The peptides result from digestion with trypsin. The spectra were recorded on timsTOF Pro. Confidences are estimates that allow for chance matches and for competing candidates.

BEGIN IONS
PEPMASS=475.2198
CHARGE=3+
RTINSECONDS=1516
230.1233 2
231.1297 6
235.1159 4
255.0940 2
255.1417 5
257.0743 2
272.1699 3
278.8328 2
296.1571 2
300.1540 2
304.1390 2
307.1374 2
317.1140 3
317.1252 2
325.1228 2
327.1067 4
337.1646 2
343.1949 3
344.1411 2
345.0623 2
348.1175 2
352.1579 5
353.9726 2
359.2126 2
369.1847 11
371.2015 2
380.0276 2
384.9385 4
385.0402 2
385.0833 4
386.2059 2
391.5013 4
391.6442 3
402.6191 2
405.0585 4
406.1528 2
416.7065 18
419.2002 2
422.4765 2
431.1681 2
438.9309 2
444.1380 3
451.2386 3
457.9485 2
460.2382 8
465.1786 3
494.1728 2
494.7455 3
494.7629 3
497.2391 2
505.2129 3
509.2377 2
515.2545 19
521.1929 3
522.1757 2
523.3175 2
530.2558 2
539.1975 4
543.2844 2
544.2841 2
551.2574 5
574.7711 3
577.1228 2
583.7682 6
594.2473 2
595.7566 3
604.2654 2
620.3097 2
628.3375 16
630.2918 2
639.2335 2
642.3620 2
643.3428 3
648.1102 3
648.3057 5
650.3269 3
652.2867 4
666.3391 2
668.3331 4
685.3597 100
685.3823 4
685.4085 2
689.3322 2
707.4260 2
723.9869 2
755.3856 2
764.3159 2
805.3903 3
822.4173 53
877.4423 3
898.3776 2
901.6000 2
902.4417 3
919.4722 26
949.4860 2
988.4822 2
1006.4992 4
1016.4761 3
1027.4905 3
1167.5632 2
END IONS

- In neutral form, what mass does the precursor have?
  Subtract 1.00728 from the m/z and multiply the result by 3: 1422.638 Da.

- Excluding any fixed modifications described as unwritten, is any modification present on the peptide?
  Yes. On the peptide: carbamidomethylation on C3.

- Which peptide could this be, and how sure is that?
  AWC(cam)SPHGIENPR [0.99]

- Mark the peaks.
  272.17  y2+
515.25  y4+
628.34  y5+
685.36  y6+
822.42  y7+
919.47  y8+
460.24  y8++
1006.50  y9+
583.77  y10++
255.14  y2-NH3+
369.18  y3-NH3+
497.24  y4-H2O+
668.33  y6-NH3+
805.39  y7-NH3+
902.44  y8-NH3+
988.48  y9-H2O+
494.75  y9-H2O++
235.12  PH internal
300.15  GIE internal
648.31  PHGIEN internal

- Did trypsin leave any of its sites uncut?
  The peptide contains none.

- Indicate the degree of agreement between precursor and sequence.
  Error -6.1 ppm vs. calculated m/z 475.2227.

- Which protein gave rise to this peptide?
  Integrin beta-1-like isoform X1 (LOC109075518, A0A9Q9W0U0, Cyprinus carpio), residues 67 to 78; number of other genes with the same peptide: 1.